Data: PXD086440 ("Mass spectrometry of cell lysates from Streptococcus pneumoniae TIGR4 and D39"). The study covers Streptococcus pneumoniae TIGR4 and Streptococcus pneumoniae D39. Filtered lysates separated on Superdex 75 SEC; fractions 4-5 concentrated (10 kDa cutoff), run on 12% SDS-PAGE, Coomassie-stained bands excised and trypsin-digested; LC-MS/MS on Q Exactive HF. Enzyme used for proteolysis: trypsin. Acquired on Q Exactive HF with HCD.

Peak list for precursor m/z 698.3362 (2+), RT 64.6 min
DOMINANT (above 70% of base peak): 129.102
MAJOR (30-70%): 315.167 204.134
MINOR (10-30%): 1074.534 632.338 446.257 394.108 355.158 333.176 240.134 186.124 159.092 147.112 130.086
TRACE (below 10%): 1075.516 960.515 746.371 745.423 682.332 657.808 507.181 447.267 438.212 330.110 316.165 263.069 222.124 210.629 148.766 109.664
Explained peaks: y1-H2O = 129.102 | y1-NH3 = 130.086 | y1 = 147.112 | imm. W = 159.092 | y2-H2O = 186.124 | y2 = 204.134 | b2-H2O = 240.134 | y3-H2O = 315.167 | y3 = 333.176 | b3-H2O = 355.158 | int. DMM[Oxidation] = 394.108 | y4 = 446.257 | y5 = 632.338 | y6 = 745.423
Best match: EKDMM[Oxidation]LWLEGK
ID confidence: 50%
Other possibilities: EKDM[Oxidation]MLWLEGK (confidence 50%)